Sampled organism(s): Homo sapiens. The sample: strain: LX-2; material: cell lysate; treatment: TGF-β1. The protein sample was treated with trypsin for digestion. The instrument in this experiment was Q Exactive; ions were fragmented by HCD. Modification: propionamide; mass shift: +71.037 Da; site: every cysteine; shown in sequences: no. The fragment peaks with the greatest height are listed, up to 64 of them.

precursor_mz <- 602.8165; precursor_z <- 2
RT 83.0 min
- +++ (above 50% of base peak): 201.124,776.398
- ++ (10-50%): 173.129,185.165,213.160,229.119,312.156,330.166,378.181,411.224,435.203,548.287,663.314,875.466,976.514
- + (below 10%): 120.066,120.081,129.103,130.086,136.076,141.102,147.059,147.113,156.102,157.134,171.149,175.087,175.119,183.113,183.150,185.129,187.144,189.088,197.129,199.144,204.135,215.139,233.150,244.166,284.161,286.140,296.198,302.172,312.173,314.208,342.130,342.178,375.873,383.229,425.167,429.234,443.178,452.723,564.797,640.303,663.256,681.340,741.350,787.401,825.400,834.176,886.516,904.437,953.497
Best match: DITVLDLGCGK
Certainty: 99%
Also possible: -
Modifications: only the fixed ones
Explained intensity: 76%
Source protein: mRNA cap guanine-N(7) methyltransferase (RNMT, O43148)
Protein positions: 198-208
Species: Homo sapiens
Measured neutral mass: 1203.618 Da
Peak annotations: {"129.10": "y1-H2O", "130.09": "y1-NH3", "147.11": "y1", "185.17": "internal VL-CO", "187.14": "internal IT-CO", "197.13": "internal IT-H2O", "201.12": "a2", "204.14": "y2", "213.16": "internal VL", "215.14": "internal IT", "229.12": "b2", "286.14": "internal DLG", "296.20": "internal ITV-H2O", "302.17": "a3", "312.16": "b3-H2O", "314.21": "internal ITV", "330.17": "b3", "378.18": "y3", "411.22": "b4-H2O", "429.23": "b4", "435.20": "y4", "548.29": "y5", "663.31": "y6", "776.40": "y7", "875.47": "y8", "976.51": "y9"}